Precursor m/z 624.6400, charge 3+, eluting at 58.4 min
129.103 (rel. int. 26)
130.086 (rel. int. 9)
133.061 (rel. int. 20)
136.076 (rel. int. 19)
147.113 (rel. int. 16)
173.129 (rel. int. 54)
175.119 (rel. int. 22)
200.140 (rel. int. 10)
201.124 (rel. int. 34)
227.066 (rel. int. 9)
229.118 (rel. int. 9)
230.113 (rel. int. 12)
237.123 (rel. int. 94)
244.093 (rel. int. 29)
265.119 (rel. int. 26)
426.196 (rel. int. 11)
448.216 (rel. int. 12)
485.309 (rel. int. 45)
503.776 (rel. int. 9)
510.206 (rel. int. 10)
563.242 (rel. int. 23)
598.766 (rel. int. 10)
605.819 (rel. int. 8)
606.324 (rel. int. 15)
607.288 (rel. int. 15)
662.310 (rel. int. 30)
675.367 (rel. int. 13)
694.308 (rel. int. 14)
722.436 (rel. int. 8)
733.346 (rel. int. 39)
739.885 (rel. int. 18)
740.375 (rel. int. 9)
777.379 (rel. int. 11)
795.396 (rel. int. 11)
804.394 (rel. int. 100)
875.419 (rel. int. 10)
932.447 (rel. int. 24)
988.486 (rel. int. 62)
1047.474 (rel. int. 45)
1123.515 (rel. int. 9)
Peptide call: TYEEGLKHEANN[+0.9840]PQLK, 0.60; or TYEEGLKHEAN[+0.9840]NPQLK, 0.30
Localization is not certain.
Species: Homo sapiens
Peak annotations for the first candidate:
147.113 → y1
485.309 → y4
675.367 → y12²⁺
739.885 → y13²⁺
265.119 → b2
694.308 → b12²⁺
129.103 → y1-H2O
130.086 → y1-NH3
795.396 → y14-H2O²⁺
237.123 → a2
136.076 → Imm-Y

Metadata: The sample was obtained from Homo sapiens. The sample: material: glioblastoma cell line cells. Peptides were fragmented with HCD.